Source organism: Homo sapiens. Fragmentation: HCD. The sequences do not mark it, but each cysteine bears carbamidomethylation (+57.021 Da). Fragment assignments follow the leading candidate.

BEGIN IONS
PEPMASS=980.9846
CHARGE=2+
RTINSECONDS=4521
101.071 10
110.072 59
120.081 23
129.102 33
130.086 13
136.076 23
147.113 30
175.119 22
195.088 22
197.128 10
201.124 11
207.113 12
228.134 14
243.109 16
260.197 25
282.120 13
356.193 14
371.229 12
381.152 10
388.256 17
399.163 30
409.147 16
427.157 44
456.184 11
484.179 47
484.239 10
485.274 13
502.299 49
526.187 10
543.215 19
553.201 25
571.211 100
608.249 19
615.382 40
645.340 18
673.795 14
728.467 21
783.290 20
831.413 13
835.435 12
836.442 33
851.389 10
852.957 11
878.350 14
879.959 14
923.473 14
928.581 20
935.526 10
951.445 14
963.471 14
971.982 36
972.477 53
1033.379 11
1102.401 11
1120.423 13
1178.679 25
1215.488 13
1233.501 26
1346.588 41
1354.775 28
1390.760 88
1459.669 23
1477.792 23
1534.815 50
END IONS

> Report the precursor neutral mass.
Taking the proton mass 1.00728 off the m/z and then multiplying by 2 gives 1959.955 Da.

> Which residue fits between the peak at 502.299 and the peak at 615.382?
For a gap of 113.083, the match is leucine or isoleucine (L/I), with residue mass 113.084.

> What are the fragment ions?
147.11 is y1, 260.20 is y2, 388.26 is y3, 502.30 is y4, 615.38 is y5, 728.47 is y6, 928.58 is y8, 1178.68 is y10, 1390.76 is y12, 1477.79 is y13, 1534.82 is y14, 836.44 is y15++, 879.96 is y16++, 923.47 is y17++, 427.16 is b4, 484.18 is b5, 571.21 is b6, 783.29 is b8, 1033.38 is b10, 1120.42 is b11, 1233.50 is b12, 1346.59 is b13, 673.80 is b13++, 1459.67 is b14, 851.39 is b16++, 129.10 is y1-H2O, 130.09 is y1-NH3, 371.23 is y3-NH3, 485.27 is y4-NH3, 409.15 is b4-H2O, 553.20 is b6-H2O, 1102.40 is b11-H2O, 1215.49 is b12-H2O, 608.25 is b12-H2O++, 399.16 is a4, 456.18 is a5, 543.22 is a6, 971.98 is parent-H2O++, 972.48 is parent-NH3++, 195.09 is internal HG, 201.12 is internal SL, 228.13 is internal LN, 243.11 is internal NQ, 282.12 is internal SHG, 356.19 is internal LNQ, 101.07 is immonium Q, 110.07 is immonium H, 136.08 is immonium Y

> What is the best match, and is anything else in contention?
{"N[+0.9840]SSHGSPDSYSLLLNQLK": "very strong, 99%"}

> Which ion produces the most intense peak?
The peak at m/z 571.211 comes from b6, that is, the first 6 residues (NSSHGS), charge 1+.

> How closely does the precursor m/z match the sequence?
Taking 980.9842 as the calculated m/z, the error equals +0.4 ppm.